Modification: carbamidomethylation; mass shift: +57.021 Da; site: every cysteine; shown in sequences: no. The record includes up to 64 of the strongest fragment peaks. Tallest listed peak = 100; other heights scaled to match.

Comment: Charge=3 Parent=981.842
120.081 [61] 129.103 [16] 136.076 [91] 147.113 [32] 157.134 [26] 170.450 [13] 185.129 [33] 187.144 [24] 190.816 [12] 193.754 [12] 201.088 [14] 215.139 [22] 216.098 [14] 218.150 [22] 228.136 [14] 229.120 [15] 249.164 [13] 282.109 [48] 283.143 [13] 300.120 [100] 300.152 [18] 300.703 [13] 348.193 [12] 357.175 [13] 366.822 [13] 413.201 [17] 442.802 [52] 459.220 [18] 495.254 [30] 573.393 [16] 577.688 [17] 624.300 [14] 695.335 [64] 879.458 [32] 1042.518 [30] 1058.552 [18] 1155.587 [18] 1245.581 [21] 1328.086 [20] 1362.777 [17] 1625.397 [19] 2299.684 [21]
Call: AIDSFTQTLVSNPSDLVLYALAENYAK (confidence 90%)
Formula: C133H207N31O44
Theoretical neutral mass: 2942.4913 Da
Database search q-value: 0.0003
Protein match: Tetratricopeptide repeat protein (FUT82_13310, A0A0B7GUG2)
Position in protein: 184-210
Measured neutral mass: 2942.504 Da
Peaks accounted for: y1 147.11 | y2 218.15 | y4 495.25 | y5 624.30 | y6 695.34 | y8 879.46 | y9 1042.52 | b2 185.13 | b3 300.15 | y1-H2O 129.10 | b10-H2O 1058.55 | a2 157.13 | internal TL-CO 187.14 | internal AE 201.09 | internal TL 215.14 | internal ID 229.12 | internal PSD-H2O 282.11 | internal PSD 300.12 | internal LYA 348.19 | internal PSDL 413.20 | Imm-F 120.08 | Imm-Y 136.08

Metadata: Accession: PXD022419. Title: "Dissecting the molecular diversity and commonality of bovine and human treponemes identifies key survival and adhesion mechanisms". Sample details: material: cell pellet. Proteins were cut into peptides with trypsin. Instrument: Q Exactive.